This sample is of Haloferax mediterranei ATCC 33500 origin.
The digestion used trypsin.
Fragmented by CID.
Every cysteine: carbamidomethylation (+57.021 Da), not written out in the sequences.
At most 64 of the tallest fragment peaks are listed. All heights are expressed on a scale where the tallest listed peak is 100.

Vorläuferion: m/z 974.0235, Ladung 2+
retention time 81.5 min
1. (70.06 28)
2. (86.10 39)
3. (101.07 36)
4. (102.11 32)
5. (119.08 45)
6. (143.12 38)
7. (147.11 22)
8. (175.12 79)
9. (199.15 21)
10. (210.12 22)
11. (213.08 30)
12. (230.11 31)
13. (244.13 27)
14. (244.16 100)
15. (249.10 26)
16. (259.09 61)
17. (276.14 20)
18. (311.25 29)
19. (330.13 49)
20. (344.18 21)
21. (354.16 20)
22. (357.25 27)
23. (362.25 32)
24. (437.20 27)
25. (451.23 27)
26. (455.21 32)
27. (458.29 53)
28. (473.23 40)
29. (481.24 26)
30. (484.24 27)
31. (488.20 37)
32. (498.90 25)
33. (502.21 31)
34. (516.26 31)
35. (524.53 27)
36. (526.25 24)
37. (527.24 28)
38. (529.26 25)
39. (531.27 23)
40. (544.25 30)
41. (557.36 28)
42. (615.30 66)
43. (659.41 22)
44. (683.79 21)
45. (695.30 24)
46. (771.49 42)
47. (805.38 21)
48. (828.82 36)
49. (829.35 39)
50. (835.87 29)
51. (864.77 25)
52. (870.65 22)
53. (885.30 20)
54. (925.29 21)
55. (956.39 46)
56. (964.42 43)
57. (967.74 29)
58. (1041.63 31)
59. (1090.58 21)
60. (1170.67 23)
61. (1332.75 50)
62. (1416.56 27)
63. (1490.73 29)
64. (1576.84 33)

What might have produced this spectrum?
EEITAAYQNGVLTVTLPK
Match probability: 0.99

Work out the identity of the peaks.
y_1: 147.11
y_2: 244.16
y_3: 357.25
y_4: 458.29
y_5: 557.36
y_7: 771.49
y_10: 1041.63
y_12: 1332.75
b_2: 259.09
b_4: 473.23
b_5: 544.25
b_6: 615.30
b_3-H2O: 354.16
b_4-H2O: 455.21
b_5-H2O: 526.25
a_3: 344.18
a_5: 516.26
TAA internal: 244.13
imm P: 70.06
imm L/I: 86.10
imm Q: 101.07